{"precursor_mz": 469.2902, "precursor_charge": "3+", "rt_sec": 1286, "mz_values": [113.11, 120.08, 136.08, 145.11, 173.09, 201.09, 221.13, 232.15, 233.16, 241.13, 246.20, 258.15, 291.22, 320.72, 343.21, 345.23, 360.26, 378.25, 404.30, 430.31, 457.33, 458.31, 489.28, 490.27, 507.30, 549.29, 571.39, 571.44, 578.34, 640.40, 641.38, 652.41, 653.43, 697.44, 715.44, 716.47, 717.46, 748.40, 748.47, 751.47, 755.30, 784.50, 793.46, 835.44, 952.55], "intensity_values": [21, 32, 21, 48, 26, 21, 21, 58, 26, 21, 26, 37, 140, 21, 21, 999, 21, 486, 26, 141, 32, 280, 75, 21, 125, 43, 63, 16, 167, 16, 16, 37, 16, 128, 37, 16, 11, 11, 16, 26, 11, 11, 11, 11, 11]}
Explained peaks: y1 (291.22), y2 (378.25), y3 (507.30), y4 (578.34), b1 (232.15), b2 (345.23), b3 (458.31), b4 (571.39), b6 (715.44), y3-H2O (489.28), y3-NH3 (490.27), b5-H2O (640.40), b6-H2O (697.44), a3 (430.31), whole tag (145.11)
Ranking:
  (+144.10)-SLIISGLAESK(+144.10) [99%]
Mods: an iTRAQ 4-plex tag on the N-terminus and an iTRAQ 4-plex tag on K11
Calculated mass: 1404.8432 Da
Intensity explained: 82%
Protein's organism: Corchorus olitorius
Observed mass: 1404.849 Da

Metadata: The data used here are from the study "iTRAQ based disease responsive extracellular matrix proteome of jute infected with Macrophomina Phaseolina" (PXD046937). The sample originates from Corchorus olitorius. The study asks how the extracellular matrix (cell wall) proteome of jute seedlings changes over time after infection with the stem rot fungus Macrophomina phaseolina. An uninfected control and samples taken at 24, 48 and 96 hours post infection were labelled with iTRAQ 4-plex, pooled, split by SCX into eight fractions and analysed by LC-MS/MS, with four biological replicates described. Recorded for this sample: run type: fraction series; material: seedling extracellular matrix; extract: CaCl2-extracted cell wall proteins; itraq mix: uninfected control (114), Macrophomina phaseolina infected 24 h (115), 48 h (116), 96 h (117); fraction: SCX fraction 1. Digestion: trypsin. Spectra were acquired on TripleTOF 6600.